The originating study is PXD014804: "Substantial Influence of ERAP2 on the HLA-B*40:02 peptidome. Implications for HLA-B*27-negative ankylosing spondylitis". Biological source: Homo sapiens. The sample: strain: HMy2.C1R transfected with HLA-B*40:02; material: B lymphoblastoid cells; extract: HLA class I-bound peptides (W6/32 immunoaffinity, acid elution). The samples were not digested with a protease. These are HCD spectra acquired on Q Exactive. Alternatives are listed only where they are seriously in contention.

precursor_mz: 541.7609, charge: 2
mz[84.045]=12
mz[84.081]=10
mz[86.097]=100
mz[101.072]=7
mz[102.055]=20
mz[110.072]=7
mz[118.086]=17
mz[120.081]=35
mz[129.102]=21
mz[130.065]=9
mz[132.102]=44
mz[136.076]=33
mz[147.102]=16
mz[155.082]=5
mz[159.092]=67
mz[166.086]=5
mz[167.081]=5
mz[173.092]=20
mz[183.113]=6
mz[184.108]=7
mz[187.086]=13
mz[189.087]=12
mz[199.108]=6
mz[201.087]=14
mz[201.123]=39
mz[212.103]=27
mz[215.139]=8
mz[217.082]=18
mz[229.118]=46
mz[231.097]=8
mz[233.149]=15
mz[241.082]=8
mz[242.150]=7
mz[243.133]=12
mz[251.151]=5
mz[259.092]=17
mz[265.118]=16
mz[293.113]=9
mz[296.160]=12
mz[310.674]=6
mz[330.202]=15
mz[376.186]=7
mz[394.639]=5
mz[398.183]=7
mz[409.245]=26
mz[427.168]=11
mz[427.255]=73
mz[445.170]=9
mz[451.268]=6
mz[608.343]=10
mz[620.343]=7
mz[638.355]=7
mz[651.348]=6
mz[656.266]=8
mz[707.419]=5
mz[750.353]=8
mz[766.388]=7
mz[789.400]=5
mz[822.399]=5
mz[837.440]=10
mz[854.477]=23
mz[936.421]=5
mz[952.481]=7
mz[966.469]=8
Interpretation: EEWPNPPTL
Match probability: 0.99
Molecular formula: C50H71N11O16
Calculated monoisotopic mass: 1081.5080 Da
Precursor error: -0.7 ppm
Matched intensity: 49%
Bonds covered: 6 of 8
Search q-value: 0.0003
Observed mass: 1081.507 Da
Labelled peaks: 132.102 [y1], 233.149 [y2], 330.202 [y3], 427.255 [y4], 638.355 [y6], 259.092 [b2], 445.170 [b3], 656.266 [b5], 215.139 [y2-H2O], 409.245 [y4-H2O], 620.343 [y6-H2O], 241.082 [b2-H2O], 102.055 [a1], 231.097 [a2], 184.108 [PN-CO internal], 199.108 [PT internal], 212.103 [PN internal], 296.160 [PPT internal], 398.183 [WPN internal], 84.045 [imm(E-H2O)], 86.097 [imm(L/I)], 159.092 [imm(W)]